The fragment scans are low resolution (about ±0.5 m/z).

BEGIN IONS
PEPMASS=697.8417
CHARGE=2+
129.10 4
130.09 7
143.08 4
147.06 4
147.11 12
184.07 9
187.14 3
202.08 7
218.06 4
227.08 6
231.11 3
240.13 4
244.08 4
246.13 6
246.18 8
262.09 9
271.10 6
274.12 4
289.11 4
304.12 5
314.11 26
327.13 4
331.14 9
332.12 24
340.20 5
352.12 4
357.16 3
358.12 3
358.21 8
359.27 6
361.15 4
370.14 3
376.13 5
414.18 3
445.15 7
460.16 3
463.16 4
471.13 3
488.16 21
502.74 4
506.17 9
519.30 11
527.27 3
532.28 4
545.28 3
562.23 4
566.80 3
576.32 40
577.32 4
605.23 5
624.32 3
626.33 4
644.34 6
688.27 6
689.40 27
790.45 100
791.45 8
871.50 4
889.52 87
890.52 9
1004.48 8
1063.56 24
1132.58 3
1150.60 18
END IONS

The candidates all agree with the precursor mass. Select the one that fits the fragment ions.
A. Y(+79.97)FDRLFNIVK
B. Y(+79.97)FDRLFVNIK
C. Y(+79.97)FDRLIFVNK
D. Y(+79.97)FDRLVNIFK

A, i.e. Y(+79.97)FDRLFNIVK. How many b and y ions does each candidate match? 10 for A, 8 for B, 8 for C and 8 for D.

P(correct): 0.98
Peak annotations:
y1 147.11
y2 246.18
y3 359.27
y7 889.52
y8 1004.48
y9++ 576.32
b3 506.17
y1-H2O 129.10
y1-NH3 130.09
y7-H2O 871.50
b3-H2O 488.16
b4-H2O 644.34
b8-NH3 1132.58
y7 isotope 890.52